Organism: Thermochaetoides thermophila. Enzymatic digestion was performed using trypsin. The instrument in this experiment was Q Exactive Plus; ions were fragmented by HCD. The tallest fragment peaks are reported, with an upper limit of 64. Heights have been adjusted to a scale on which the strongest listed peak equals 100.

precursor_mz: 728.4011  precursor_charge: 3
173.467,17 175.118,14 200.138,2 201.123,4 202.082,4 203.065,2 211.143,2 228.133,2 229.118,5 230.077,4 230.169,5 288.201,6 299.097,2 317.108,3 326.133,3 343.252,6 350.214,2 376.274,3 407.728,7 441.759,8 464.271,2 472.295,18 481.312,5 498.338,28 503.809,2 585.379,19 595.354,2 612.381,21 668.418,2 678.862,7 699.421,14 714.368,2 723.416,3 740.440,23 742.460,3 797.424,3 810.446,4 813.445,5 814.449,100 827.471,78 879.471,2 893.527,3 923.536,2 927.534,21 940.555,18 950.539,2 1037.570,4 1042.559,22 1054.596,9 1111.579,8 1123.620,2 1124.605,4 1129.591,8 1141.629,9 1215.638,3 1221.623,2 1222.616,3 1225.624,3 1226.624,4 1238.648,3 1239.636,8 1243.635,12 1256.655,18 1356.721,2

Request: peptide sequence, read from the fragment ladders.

Precursor neutral mass is 2182.181 Da (m/z 728.4011, charge state 3+).

y ions in order from the C-terminus, measured from water plus a proton (19.018):
y1 175.118: +156.100 = R
y2 288.201: +113.083 = L/I
y4 498.338: +210.137 = a gap that could be L/I + P
y5 612.381: +114.043 = N
y6 740.440: +128.059 = Q
y7 827.471: +87.031 = S
y8 940.555: +113.084 = L/I
y9 1054.596: +114.041 = N
y10 1141.629: +87.033 = S
y11 1256.655: +115.026 = D
Between the last y ion and the whole peptide (MH+): 926.53 = an unread stretch

Reading the b ions from the N-terminus, with a proton (1.007) as the start:
b1 343.252: +342.245 = L/I with the terminal +229.16
b2 472.295: +129.043 = E
b3 585.379: +113.084 = L/I
b4 699.421: +114.042 = N
b5 814.449: +115.028 = D
b6 927.534: +113.085 = L/I
b7 1042.559: +115.025 = D
b8 1129.591: +87.032 = S
b9 1243.635: +114.044 = N
b10 1356.721: +113.086 = L/I

What the steps support is (tmt)-LELNDLDSNLSQN[210.137]LR; they leave the rest open. I and L are not distinguished.

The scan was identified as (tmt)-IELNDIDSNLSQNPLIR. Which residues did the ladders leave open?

210.137 Da is PL, whose residues add up to 210.137.
Its calculated mass is 2182.180 Da, and the precursor gives 2182.181.

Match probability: 0.99
Annotation: 175.118 is y1 | 288.201 is y2 | 498.338 is y4 | 612.381 is y5 | 740.440 is y6 | 827.471 is y7 | 940.555 is y8 | 1054.596 is y9 | 1141.629 is y10 | 1256.655 is y11 | 343.252 is b1 | 472.295 is b2 | 585.379 is b3 | 699.421 is b4 | 814.449 is b5 | 927.534 is b6 | 1042.559 is b7 | 1129.591 is b8 | 1243.635 is b9 | 1356.721 is b10 | 481.312 is y4-NH3 | 595.354 is y5-NH3 | 723.416 is y6-NH3 | 810.446 is y7-NH3 | 923.536 is y8-NH3 | 1037.570 is y9-NH3 | 1123.620 is y10-H2O | 1124.605 is y10-NH3 | 1238.648 is y11-H2O | 1239.636 is y11-NH3 | 797.424 is b5-NH3 | 1111.579 is b8-H2O | 1225.624 is b9-H2O | 1215.638 is a9 | 200.138 is int(LN-CO) | 201.123 is int(LS) | 202.082 is int(SN) | 203.065 is int(DS) | 211.143 is int(PL) | 228.133 is int(LN) | 229.118 is int(DI) | 230.077 is int(ND) | 299.097 is int(DSN-H2O) | 317.108 is int(DSN) | 230.169 is intact tag | 1226.624 is b9-H2O isotope